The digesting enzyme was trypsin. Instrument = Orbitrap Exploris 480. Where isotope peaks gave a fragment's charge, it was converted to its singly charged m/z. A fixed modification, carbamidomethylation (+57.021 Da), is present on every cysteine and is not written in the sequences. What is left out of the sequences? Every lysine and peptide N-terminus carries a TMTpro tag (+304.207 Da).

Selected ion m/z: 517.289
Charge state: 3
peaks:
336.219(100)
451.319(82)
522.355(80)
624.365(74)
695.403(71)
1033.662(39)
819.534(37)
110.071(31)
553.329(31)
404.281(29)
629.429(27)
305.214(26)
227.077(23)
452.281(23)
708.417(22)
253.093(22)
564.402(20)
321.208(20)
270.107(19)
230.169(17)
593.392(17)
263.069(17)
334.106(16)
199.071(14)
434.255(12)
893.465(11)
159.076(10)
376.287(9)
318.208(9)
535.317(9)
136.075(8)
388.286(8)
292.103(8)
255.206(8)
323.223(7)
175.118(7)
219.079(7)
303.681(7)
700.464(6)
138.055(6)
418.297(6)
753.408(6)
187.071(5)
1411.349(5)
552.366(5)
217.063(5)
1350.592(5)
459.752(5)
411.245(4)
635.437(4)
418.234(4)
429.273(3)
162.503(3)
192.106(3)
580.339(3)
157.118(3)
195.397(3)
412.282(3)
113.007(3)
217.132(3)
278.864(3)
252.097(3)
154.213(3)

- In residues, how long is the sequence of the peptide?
  Peptide length = 9 residues.

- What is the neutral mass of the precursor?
  1548.845 Da, which is the difference m/z − 1.00728 multiplied by 3.

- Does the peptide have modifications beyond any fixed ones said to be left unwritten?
  Yes: oxidation on M5.

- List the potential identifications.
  {"FTAAM[Oxidation]DAAK": 0.99}

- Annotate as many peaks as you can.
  {"intact tag": 305.21, "int AM[Oxidation]D": 334.11, "y1": 451.32, "b1": 452.28, "y2": 522.36, "b2-H2O": 535.32, "b2": 553.33, "y3": 593.39, "b3": 624.37, "b4": 695.40, "y4": 708.42, "b6-CH4SO": 893.47}

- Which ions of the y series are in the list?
  y1, y2, y3 and y4.

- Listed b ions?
  b1, b2, b3 and b4.

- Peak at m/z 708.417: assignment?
  The signal at m/z 708.417 is annotated y4: the last 4 residues (DAAK), charge 1+.